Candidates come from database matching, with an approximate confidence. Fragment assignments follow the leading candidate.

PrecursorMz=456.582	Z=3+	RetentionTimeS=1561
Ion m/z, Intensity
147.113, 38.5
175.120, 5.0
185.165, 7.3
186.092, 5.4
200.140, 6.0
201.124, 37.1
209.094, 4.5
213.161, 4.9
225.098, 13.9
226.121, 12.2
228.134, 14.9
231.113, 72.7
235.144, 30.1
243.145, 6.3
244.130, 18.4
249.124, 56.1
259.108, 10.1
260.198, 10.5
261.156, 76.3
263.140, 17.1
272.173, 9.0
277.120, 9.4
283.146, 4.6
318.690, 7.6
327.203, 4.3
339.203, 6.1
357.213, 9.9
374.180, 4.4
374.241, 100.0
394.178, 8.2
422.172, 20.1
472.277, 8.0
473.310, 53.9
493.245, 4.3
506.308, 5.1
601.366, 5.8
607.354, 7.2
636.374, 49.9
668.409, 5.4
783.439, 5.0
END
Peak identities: {"147.113": "y1", "201.124": "a2", "260.198": "y2", "357.213": "y3-NH3", "374.241": "y3", "601.366": "y5"}
Best hit: DLSHSINNINLK [highly likely]
Calculated mass: 1366.7205 Da
Backbone bonds with an ion: 4 of 11
Neutral mass: 1366.724 Da

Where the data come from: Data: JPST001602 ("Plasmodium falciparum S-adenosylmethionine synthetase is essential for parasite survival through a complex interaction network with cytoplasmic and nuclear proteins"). Experimental condition: organism: Plasmodium falciparum; strain: NF54; extract: streptavidin pull-down of biotinylated proteins; method: nanoLC-MS/MS Orbitrap Exploris 480 DDA positive mode. Proteins were cut into peptides with trypsin. Fragmentation: HCD.